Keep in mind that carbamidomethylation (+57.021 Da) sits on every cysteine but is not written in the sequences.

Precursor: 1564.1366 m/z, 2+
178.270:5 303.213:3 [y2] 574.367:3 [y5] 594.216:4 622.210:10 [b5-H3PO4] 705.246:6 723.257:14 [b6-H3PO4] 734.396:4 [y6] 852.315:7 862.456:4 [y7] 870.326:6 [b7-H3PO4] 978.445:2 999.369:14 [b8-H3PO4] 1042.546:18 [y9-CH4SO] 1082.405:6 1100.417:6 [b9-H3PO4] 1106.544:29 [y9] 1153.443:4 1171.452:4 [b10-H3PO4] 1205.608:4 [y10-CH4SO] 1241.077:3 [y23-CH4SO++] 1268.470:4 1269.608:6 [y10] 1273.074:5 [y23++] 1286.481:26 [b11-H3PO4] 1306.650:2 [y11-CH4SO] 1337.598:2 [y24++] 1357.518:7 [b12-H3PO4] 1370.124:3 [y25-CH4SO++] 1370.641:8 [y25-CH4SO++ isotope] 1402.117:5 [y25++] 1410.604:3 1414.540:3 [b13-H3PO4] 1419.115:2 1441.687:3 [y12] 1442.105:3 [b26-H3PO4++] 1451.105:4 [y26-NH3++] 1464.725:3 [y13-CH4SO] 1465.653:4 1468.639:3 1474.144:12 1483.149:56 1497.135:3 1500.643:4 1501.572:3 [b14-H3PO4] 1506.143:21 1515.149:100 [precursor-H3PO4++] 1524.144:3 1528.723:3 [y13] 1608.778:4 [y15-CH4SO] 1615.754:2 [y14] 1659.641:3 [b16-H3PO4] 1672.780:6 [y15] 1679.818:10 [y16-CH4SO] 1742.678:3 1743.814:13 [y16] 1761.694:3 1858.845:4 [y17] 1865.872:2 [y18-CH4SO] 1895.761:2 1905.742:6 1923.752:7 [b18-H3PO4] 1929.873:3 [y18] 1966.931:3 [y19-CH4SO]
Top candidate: (ac)-S(ph)DEEHTFETADAGSSATYPM(ox)QCSALRK, secure, 98%
PTMs: acetylation on the N-terminus, phosphorylation on S1 and oxidation on M20; Formula: C125H192N35O53PS2; Error: +0.1 ppm; Explained intensity: 69%; Order taken from the database: S1-D2, H5-T9, A16-T17, P19-M20, S23-L25, R26-K27

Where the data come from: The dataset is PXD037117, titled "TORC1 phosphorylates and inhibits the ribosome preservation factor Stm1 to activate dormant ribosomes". Species in the dataset: Saccharomyces cerevisiae and Homo sapiens. The study asks how TORC1 controls dormant ribosomes held by the preservation factor Stm1 under rapamycin or nitrogen starvation, and whether TORC1 phosphorylates Stm1 on re-feeding; the mammalian ortholog SERBP1 is also studied. Sample details: extract: phosphopeptides (Fe(III)-IMAC enrichment). Which instrument? Orbitrap Fusion Lumos.